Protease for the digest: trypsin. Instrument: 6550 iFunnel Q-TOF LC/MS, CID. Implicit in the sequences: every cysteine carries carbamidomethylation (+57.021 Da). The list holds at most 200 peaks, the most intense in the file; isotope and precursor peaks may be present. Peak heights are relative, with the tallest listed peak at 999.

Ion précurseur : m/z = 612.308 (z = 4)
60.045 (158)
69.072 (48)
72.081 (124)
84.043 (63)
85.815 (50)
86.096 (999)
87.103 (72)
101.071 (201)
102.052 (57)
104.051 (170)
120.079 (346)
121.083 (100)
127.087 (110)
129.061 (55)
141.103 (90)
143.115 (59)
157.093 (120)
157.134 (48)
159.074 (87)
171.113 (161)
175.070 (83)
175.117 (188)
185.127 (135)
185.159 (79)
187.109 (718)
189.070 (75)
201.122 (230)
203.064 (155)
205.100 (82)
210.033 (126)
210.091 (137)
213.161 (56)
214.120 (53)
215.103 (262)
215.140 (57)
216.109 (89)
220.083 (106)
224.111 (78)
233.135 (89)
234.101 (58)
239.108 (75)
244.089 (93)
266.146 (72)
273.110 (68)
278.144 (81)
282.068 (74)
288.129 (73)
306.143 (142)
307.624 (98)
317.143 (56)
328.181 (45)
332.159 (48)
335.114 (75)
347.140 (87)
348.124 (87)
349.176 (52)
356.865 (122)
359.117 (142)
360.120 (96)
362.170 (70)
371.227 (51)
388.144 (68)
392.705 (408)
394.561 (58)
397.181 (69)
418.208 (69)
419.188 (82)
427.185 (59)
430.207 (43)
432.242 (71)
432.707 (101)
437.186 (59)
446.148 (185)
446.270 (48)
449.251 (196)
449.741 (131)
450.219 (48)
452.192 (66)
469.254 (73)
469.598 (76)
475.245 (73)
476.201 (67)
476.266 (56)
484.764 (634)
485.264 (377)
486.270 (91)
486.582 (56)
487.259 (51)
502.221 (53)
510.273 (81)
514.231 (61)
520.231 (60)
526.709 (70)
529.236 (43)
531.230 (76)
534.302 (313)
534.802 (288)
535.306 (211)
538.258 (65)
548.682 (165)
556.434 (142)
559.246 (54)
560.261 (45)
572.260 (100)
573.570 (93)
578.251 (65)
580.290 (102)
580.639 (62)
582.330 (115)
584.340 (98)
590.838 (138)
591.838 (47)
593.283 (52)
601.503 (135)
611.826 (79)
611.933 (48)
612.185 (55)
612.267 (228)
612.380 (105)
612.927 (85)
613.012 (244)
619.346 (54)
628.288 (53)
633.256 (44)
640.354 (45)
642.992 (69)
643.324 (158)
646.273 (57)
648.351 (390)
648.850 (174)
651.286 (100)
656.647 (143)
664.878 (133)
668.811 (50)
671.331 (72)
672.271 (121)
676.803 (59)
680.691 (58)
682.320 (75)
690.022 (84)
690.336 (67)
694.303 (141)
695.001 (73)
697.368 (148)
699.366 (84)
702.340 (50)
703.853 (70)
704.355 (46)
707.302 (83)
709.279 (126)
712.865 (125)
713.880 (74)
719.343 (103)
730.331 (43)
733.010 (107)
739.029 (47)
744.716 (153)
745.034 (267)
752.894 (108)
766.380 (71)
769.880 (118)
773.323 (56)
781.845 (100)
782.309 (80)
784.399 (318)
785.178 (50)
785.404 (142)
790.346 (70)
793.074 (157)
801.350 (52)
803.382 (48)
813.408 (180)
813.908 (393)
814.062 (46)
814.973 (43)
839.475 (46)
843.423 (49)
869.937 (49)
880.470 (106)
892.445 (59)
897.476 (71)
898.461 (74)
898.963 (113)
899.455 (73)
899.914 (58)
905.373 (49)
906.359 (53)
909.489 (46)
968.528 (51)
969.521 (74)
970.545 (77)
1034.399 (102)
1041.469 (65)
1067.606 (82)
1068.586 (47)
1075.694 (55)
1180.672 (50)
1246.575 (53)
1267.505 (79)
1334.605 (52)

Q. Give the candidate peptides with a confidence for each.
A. {"DVFGTMGLSDQDIVALSGGHTLGR": "confident, 99%"}

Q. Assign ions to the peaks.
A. 175.117 is y1; 446.270 is y4; 640.354 is y6; 214.120 is y6 3+; 697.368 is y7; 784.399 is y8; 392.705 is y8 2+; 897.476 is y9; 449.251 is y9 2+; 968.528 is y10; 484.764 is y10 2+; 1067.606 is y11; 534.302 is y11 2+; 1180.672 is y12; 590.838 is y12 2+; 648.351 is y13 2+; 769.880 is y15 2+; 813.408 is y16 2+; 869.937 is y17 2+; 898.461 is y18 2+; 642.992 is y19 3+; 744.716 is y22 3+; 215.103 is b2; 362.170 is b3; 419.188 is b4; 520.231 is b5; 651.286 is b6; 766.380 is y8-H2O; 880.470 is y9-NH3; 582.330 is y12-NH3 2+; 502.221 is b5-H2O; 633.256 is b6-H2O; 803.382 is b8-H2O; 187.109 is a2; 143.115 is internal-GL-CO; 157.134 is internal-AL-CO; 159.074 is internal-GT; 171.113 is internal-GL; 175.070 is internal-SD-CO; 185.127 is internal-AL; 189.070 is internal-MG; 201.122 is internal-LS; 203.064 is internal-SD; 244.089 is internal-DQ; 306.143 is internal-FGT; 359.117 is internal-DQD; 371.227 is internal-VALS; 446.148 is internal-SDQD; 60.045 is imm(S); 72.081 is imm(V); 84.043 is imm(Q-NH3); 86.096 is imm(L/I); 101.071 is imm(Q); 104.051 is imm(M); 120.079 is imm(F); 485.264 is y10 2+ isotope; 534.802 is y11 2+ isotope; 535.306 is y11 2+ 2nd isotope; 643.324 is y19 3+ isotope; 648.850 is y13 2+ isotope; 785.404 is y8 isotope; 898.963 is y18 2+ isotope

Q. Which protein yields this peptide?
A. L-ascorbate peroxidase (APX, A0A2P1EDR3), residues 143 to 166; number of other genes with the same peptide: 1.